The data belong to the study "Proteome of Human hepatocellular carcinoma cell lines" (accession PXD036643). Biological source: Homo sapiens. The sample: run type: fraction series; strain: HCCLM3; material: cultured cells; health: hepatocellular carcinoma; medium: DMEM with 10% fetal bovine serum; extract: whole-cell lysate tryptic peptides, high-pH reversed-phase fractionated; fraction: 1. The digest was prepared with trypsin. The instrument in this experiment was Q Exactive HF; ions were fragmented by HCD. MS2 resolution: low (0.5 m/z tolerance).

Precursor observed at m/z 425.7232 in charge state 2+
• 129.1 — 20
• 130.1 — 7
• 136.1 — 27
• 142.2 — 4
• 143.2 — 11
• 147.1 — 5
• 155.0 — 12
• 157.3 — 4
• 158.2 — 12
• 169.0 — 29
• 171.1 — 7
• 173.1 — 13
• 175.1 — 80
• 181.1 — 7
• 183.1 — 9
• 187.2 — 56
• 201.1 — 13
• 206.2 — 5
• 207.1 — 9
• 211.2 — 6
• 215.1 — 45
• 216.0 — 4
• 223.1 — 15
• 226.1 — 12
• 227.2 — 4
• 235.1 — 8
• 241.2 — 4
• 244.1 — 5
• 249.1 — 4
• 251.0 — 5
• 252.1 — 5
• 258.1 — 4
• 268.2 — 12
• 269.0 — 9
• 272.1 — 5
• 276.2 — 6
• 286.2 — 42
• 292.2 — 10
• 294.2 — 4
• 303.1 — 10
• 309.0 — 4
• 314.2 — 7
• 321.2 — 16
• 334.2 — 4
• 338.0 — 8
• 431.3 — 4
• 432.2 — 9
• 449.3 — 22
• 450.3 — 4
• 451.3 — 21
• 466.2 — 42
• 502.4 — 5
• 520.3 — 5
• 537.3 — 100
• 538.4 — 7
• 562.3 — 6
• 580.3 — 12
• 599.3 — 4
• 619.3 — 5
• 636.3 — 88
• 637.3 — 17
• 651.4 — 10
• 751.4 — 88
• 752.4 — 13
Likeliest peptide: VDVAYQR
Est. probability: 0.99
Also possible: n/a
PTMs: none
Formula: C37H59N11O12
Share of listed intensity explained: 63%
Bonds covered: 6 of 6
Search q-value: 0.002
Observed mass: 849.432 Da
Annotation: 136.1 (imm. Y); 158.2 (y1-17); 175.1 (y1); 187.2 (a2); 215.1 (b2); 286.2 (a3); 303.1 (y2); 314.2 (b3); 449.3 (y3-17); 450.3 (y3-17 iso1); 466.2 (y3); 537.3 (y4); 538.4 (y4 iso1); 619.3 (y5-17); 636.3 (y5); 637.3 (y5 iso1); 751.4 (y6); 752.4 (y6 iso1)